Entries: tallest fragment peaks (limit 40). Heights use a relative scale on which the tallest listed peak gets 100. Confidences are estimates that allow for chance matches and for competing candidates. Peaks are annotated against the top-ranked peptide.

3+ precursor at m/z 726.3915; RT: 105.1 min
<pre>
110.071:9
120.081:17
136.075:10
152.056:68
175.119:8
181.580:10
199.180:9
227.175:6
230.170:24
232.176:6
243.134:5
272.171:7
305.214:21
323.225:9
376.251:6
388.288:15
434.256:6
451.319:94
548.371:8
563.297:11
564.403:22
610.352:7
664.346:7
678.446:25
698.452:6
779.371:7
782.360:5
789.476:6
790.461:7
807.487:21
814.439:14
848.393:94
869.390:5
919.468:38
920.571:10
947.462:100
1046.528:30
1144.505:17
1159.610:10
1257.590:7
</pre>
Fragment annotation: 947.46 [b6-H3PO4], 451.32 [y1], 848.39 [b5-H3PO4], 1046.53 [b7-H3PO4], 678.45 [y3], 564.40 [y2], 305.21 [cleaved tag], 807.49 [y4], 1144.51 [b7], 563.30 [b2], 1159.61 [b8-H3PO4], 920.57 [y5], 199.18 [int. LI-CO], 664.35 [b3], 779.37 [b4], 790.46 [y4-NH3], 1257.59 [b8], 227.18 [int. LI], 434.26 [b1], 789.48 [y4-H2O], 243.13 [int. IE]
Candidate sequences:
1. (+304.21)-EETDS(+79.97)VVLIENLK(+304.21) [0.99]
Mods: a TMTpro tag on the N-terminus, phosphorylation on S5 and a TMTpro tag on K13
Molecular formula: C80[13C]14H160N17[15N]4O34P
Theoretical neutral mass: 2176.1525 Da
Explained intensity: 66%
Backbone bonds with an ion: 10 of 12
From protein: Interleukin-13 receptor subunit alpha-1 (Il13ra1, O09030)
Protein positions: 408-420
Protein's organism: Mus musculus
Residues the ladder does not order: S5-V7

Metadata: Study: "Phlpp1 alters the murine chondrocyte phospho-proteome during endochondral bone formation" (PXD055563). The analysed material came from Mus musculus. Conditions of this sample: material: chondrocytes; extract: phosphopeptide enriched (Fe-NTA); fraction: 02. Protease: trypsin. Instrument of acquisition: Orbitrap Fusion Lumos.